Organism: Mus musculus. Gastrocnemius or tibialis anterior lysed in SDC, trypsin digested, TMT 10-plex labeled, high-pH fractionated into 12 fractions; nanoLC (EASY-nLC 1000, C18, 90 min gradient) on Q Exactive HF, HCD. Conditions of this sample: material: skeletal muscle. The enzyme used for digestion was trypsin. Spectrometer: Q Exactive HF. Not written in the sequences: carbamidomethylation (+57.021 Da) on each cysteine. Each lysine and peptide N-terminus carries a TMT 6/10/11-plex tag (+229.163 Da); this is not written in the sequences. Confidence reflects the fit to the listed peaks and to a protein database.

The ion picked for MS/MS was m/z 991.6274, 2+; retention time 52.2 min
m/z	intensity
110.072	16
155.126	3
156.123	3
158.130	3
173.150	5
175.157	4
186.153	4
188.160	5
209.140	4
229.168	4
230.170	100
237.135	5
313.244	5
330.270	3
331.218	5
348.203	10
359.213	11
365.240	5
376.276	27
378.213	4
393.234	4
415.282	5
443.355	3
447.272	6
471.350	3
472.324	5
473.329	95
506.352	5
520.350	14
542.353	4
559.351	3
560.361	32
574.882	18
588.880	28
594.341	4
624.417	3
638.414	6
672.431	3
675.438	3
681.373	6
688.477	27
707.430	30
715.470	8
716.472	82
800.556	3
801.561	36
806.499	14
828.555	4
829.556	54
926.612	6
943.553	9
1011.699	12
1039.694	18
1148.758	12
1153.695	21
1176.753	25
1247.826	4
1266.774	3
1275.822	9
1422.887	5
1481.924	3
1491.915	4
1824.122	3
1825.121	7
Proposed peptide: EKIPLHVFSPK
Estimated confidence: 99%
Chemical formula: C86[13C]12H159N18[15N]3O21
Error: +3.5 ppm
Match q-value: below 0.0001
Stretches of unproven order: none
What each peak is:
110.072	16	imm(H)
155.126	3	n/a
156.123	3	n/a
158.130	3	n/a
173.150	5	n/a
175.157	4	n/a
186.153	4	n/a
188.160	5	n/a
209.140	4	int. HV-CO
229.168	4	n/a
230.170	100	tag ion
237.135	5	int. HV
313.244	5	n/a
330.270	3	n/a
331.218	5	a1
348.203	10	int. PLH
359.213	11	b1
365.240	5	n/a
376.276	27	y1
378.213	4	n/a
393.234	4	n/a
415.282	5	n/a
443.355	3	int. KI-CO
447.272	6	int. PLHV
471.350	3	int. KI
472.324	5	n/a
473.329	95	y2
506.352	5	n/a
520.350	14	b5^2+
542.353	4	y3-H2O
559.351	3	n/a
560.361	32	y3
574.882	18	n/a
588.880	28	b6^2+
594.341	4	int. PLHVF
624.417	3	n/a
638.414	6	b7^2+
672.431	3	n/a
675.438	3	n/a
681.373	6	int. PLHVFS
688.477	27	a2
707.430	30	y4
715.470	8	n/a
716.472	82	b2
800.556	3	n/a
801.561	36	a3
806.499	14	y5
828.555	4	n/a
829.556	54	b3
926.612	6	b4
943.553	9	y6
1011.699	12	a5
1039.694	18	b5
1148.758	12	a6
1153.695	21	y8
1176.753	25	b6
1247.826	4	a7
1266.774	3	y9
1275.822	9	b7
1422.887	5	b8
1481.924	3	n/a
1491.915	4	b9-H2O
1824.122	3	n/a
1825.121	7	n/a